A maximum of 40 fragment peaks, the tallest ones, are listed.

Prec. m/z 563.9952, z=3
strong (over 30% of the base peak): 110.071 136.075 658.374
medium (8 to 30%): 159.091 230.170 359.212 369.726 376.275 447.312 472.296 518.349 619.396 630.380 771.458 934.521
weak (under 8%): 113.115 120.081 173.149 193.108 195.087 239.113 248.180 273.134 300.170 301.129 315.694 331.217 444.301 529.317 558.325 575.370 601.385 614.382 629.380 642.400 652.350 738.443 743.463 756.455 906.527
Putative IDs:
1. [+229.1629]-ELWLYHTAAK[+229.1629] (high, 99%)
Modified residues: a TMT 6/10/11-plex tag on the N-terminus and a TMT 6/10/11-plex tag on K10; Elemental formula: C75[13C]8H126N16[15N]2O19; Calculated mass: 1688.9656 Da; Bond coverage: 9 of 9; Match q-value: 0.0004; Organism: Mus musculus; Residues whose order the peaks leave open: none
Fragment ions:
- imm H, 110.071
- b3, 658.374
- imm Y, 136.075
- b4, 771.458
- y4, 619.396
- b2, 472.296
- y3, 518.349
- whole tag, 230.170
- y1, 376.275
- y2, 447.312
- b1, 359.212
- b5, 934.521
- a3, 630.380
- y5-H2O²⁺, 369.726
- imm W, 159.091
- internal YH, 301.129
- internal HT, 239.113
- y5, 756.455
- a2, 444.301
- a1, 331.217
- y5-H2O, 738.443
- a4, 743.463
- a5, 906.527
- p-NH3³⁺, 558.325
- y4-H2O, 601.385
- internal YH-CO, 273.134
- internal LW, 300.170

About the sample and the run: The sample under study is from Mus musculus. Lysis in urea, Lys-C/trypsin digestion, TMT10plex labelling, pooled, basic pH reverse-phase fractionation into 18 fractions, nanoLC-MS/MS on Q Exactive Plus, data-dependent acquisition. Sample conditions: material: primary lung fibroblasts; tmt channels: control, hypoosmotic, hyperosmotic, low temperature, high temperature (duplicates) mixed in one run. The proteins underwent trypsin digestion. Precursor fragmentation: HCD.